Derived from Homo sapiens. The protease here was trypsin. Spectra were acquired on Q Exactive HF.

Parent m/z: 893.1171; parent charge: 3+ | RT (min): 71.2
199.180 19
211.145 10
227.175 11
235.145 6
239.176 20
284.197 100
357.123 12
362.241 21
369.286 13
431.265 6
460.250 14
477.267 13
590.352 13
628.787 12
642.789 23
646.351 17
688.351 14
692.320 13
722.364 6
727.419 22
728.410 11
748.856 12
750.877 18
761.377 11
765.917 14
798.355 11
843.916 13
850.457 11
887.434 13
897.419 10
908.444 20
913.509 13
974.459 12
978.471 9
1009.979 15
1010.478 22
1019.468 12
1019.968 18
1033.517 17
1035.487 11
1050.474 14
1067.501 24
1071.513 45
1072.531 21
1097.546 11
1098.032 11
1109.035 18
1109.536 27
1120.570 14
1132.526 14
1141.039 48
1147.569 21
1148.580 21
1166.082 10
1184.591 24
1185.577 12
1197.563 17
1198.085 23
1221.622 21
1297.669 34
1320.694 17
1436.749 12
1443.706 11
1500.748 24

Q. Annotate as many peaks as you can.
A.
362.241	y(3) +SKK
477.267	y(4) +D
590.352	y(5) +L
727.419	y(6) +H
913.509	y(8) +SV
1443.706	y(13)
722.364	y(13)++
1500.748	y(14) +G
750.877	y(14)++
843.916	y(15)++ +W
887.434	y(16)++ +S
974.459	y(18)++ +SS
1009.979	y(19)++ +A
1067.501	y(20)++ +D
1141.039	y(21)++ +F
1197.563	y(22)++ +I
284.197	b(3) +GLL
1436.749	y(14)-CH4SO
1109.035	y(21)-CH4SO++
1132.526	y(21)-NH3++
1035.487	b(20)-H2O++
1010.478	y(19)++ isotope
1109.536	y(21)-CH4SO++ isotope

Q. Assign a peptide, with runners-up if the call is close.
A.
1. GLLIFDASSSWGPQM(+15.99)SASVHLDSKK (confident, 99%)
Probable co-eluting peptide: YVSHFETEGPHVLLYFDSVPTSR (3+, m/z 894.11): y(4) 460.250, y(6) 646.351, y(7) 761.377, y(8) 908.444, y(9) 1071.513, y(10) 1184.591